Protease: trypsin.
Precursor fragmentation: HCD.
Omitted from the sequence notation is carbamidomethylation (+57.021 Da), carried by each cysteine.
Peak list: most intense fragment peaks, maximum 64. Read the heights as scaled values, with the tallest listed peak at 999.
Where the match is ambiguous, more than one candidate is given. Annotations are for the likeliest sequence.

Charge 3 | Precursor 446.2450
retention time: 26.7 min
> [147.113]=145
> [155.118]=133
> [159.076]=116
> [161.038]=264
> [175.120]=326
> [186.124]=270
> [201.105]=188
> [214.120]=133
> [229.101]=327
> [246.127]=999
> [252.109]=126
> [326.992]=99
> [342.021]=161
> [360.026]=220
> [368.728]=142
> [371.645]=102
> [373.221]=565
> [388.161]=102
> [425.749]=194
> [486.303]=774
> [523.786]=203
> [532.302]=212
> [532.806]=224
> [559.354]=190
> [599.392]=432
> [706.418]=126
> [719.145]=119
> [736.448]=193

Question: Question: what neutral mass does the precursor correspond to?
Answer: Subtract 1.00728 from the m/z and multiply the result by 3: 1335.713 Da.

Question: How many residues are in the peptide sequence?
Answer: Residue count: 11.

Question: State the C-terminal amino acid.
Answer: R = arginine.

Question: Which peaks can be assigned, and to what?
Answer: 246.127 -> a2, 486.303 -> y4, 373.221 -> y3, 599.392 -> y5, 175.120 -> y1, 186.124 -> NV-CO internal, 532.806 -> y9^2+ isotope, 532.302 -> y9^2+, 523.786 -> y9-NH3^2+, 425.749 -> y7^2+, 736.448 -> y6, 368.728 -> y6^2+, 214.120 -> NV internal, 252.109 -> NH internal, 388.161 -> b3

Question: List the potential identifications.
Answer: CINVNHILPTR (99%)

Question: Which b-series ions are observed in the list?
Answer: b3.